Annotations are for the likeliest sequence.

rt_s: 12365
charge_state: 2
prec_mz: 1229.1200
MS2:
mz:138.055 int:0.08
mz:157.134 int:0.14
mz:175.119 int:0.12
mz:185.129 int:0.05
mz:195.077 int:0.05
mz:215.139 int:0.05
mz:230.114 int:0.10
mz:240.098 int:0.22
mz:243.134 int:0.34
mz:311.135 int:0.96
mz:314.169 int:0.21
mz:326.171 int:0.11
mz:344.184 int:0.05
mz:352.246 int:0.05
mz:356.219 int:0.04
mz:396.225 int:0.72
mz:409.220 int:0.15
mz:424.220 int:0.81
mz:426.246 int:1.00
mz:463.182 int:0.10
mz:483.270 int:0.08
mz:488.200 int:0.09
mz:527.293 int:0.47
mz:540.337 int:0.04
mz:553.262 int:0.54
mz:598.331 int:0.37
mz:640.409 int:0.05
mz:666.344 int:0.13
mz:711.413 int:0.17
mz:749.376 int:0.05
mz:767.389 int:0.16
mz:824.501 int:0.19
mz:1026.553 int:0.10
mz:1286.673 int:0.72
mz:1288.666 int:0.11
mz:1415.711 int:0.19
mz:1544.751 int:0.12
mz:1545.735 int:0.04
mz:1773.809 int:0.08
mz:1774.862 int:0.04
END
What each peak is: [(175.119, "y1"), (426.246, "y4"), (527.293, "y5"), (598.331, "y6"), (711.413, "y7"), (824.501, "y8"), (1026.553, "y10"), (1286.673, "y12"), (1415.711, "y13"), (1544.751, "y14"), (409.220, "y4-NH3"), (240.098, "b2-NH3"), (311.135, "b3-NH3"), (424.220, "b4-NH3"), (553.262, "b5-NH3"), (666.344, "b6-NH3"), (767.389, "b7-NH3"), (157.134, "internal-AI-CO"), (185.129, "internal-AI"), (215.139, "internal-LT"), (230.114, "internal-TQ"), (243.134, "internal-IE"), (314.169, "internal-AIE"), (326.171, "internal-ELT-H2O"), (344.184, "internal-ELT"), (356.219, "internal-IEL"), (463.182, "internal-PYSD"), (488.200, "internal-TQEE")]
Best hit: QQAIELTQEEPYSDIIATPGPR isolated at M+1 (prob. 90%)
Mods: none; Matched intensity: 85%; Source protein: Double-strand-break repair protein rad21 homolog (RAD21, O60216); Precursor neutral mass: 2456.225 Da (M+1 peak); Order not fixed by the main ion series: Q1-Q8, P11-Y12, S13-D14, P19-P21

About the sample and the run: This sample is of Homo sapiens origin. Recorded for this sample: material: peripheral blood mononuclear cells; treatment: inflammatory stimulation; extract: nuclear proteins; method: Q Exactive LC-MS/MS. Proteolysis was carried out with trypsin. Fragmentation mode: HCD.